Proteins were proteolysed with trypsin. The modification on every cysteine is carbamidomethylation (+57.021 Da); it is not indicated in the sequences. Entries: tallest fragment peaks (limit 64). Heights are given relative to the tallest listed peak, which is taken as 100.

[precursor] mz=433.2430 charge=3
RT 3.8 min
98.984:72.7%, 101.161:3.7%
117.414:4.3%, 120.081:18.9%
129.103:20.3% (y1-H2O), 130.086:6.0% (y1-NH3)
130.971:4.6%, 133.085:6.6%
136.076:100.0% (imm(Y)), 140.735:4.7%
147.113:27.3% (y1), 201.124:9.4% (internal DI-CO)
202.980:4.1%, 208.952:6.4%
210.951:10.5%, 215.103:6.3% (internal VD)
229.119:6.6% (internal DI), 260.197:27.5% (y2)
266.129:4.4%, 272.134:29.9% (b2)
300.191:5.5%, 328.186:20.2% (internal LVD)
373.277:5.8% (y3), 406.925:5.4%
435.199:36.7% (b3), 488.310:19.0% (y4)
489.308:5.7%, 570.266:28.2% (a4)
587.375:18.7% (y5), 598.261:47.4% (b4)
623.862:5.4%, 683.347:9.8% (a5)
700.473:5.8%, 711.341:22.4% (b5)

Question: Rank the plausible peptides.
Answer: RDYYLVDILK
ID confidence: 0.99

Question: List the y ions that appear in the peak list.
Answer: y1, y2, y3, y4 and y5.